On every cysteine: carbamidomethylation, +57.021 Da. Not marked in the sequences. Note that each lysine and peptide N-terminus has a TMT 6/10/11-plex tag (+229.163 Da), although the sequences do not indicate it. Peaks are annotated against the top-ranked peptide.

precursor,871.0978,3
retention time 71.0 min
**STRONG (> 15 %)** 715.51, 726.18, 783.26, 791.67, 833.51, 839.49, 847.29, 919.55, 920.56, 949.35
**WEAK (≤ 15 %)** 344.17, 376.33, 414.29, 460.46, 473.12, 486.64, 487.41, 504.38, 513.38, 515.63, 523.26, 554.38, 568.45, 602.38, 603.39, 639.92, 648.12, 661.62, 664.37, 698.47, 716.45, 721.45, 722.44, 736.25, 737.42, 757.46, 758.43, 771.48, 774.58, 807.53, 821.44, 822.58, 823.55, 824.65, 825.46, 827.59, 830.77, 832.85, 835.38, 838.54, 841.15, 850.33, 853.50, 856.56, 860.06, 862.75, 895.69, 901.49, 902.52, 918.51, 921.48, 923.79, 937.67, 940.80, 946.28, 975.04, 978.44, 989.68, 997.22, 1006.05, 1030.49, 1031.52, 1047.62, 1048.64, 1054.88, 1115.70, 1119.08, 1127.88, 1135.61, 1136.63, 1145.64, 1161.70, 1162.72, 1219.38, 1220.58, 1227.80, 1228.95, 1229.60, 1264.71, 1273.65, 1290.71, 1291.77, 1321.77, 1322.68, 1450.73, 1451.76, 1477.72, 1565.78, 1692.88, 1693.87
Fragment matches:
847.29	b_11^2+
919.55	y_6
920.56	y_6 isotope
726.18	b_9^2+
783.26	b_10^2+
715.51	b_4
949.35	y_13^2+
460.46	y_6^2+
1161.70	y_8
721.45	y_4
716.45	b_4 isotope
661.62	b_8^2+
1162.72	y_8 isotope
822.58	y_5
602.38	b_3
664.37	y_3
1290.71	y_9
722.44	y_4 isotope
504.38	y_2
376.33	y_1
1692.88	b_11
1135.61	b_7
1450.73	b_9
1321.77	b_8
902.52	y_6-NH3
1291.77	y_9 isotope
603.39	b_3 isotope
823.55	y_5 isotope
698.47	b_4-NH3
1047.62	y_7
Likeliest peptide: RSEIPCYWENQPTGCQK
P(correct): 99%
Not ruled out: none in contention
Modifications: only the fixed ones | Molecular formula: C107[13C]8H177N29[15N]2O34S2 | Order taken from the database: R1-E3, P5-Y7

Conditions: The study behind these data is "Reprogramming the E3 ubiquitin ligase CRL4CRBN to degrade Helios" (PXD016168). The material is from Homo sapiens. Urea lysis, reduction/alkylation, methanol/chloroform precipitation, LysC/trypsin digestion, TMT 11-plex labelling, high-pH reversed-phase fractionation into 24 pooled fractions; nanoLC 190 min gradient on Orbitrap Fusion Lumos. Protease: trypsin. Recorded with CID fragmentation (instrument: Orbitrap Fusion Lumos). Fragment m/z values are accurate only to about 0.5.